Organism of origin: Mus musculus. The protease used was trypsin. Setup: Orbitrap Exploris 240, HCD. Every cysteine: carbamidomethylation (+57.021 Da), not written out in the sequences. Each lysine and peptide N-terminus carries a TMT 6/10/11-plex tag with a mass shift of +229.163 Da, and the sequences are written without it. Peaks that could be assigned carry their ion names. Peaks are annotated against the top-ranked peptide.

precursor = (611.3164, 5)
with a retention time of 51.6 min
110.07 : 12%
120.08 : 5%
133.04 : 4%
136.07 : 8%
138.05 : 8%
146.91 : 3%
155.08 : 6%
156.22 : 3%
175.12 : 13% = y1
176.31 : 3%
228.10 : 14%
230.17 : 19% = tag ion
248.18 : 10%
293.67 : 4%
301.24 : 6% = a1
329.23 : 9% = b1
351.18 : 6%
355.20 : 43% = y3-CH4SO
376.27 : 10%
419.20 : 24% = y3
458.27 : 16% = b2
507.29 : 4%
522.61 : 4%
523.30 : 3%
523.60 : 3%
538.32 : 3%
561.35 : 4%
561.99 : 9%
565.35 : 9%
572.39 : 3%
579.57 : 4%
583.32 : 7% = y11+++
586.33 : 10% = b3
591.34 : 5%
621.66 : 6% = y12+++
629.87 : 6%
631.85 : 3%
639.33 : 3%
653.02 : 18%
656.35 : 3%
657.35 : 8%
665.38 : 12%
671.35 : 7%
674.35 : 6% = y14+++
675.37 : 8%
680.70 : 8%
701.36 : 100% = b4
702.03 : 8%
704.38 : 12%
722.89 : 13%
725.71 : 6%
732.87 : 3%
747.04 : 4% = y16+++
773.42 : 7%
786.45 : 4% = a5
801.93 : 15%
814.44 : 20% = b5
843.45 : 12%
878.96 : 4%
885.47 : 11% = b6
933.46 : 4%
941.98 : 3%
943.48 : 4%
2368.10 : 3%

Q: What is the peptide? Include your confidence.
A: VEQDLAM(+15.99)GTDAEGEKIKDPM(+15.99)R 99%

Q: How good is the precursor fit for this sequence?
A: Calculation gives m/z 611.3238, hence an error of -12.1 ppm.

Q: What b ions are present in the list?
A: b1, b2, b3, b4, b5 and b6.

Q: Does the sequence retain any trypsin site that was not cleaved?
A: Yes; the enzyme missed 2, after K15 and K17.